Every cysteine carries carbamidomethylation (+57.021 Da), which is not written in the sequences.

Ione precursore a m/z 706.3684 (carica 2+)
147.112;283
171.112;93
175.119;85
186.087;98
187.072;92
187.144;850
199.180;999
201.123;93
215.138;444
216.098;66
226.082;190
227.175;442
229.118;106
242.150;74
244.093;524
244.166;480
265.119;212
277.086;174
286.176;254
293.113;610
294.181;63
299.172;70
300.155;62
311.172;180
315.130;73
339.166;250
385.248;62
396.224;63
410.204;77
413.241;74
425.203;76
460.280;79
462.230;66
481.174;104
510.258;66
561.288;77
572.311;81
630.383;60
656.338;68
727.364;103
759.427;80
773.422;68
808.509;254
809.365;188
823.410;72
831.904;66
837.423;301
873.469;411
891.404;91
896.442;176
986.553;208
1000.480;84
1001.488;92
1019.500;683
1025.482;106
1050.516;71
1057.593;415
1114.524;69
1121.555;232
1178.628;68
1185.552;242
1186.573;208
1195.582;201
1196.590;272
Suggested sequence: IIANYGFM[Oxidation]EIPK
Probability correct: 0.99
Molecular formula: C66H102N14O18S
Share of listed intensity explained: 28%
Protein: Probable potassium transport system protein Kup (kup, Q6MLL0)
Location: 577-588
Species: Bdellovibrio bacteriovorus
Neutral mass: 1410.722 Da
Residues the ladder does not order: G6-I10
Assigned peaks: 147.112 -> y1; 244.166 -> y2; 837.423 -> y7; 1000.480 -> y8; 1114.524 -> y9; 1185.552 -> y10; 227.175 -> b2; 773.422 -> y7-64; 410.204 -> y7-18^2+; 1121.555 -> y10-64; 199.180 -> a2; 299.172 -> int IAN; 481.174 -> int GFM[Oxidation]E; 1001.488 -> y8 M+1

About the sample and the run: Experimental condition: organism: Bdellovibrio bacteriovorus; material: cells; extract: whole cell extract; method: Q Exactive, HCD, 120 min gradient. Protein cleavage by trypsin. Peptides were fragmented with HCD.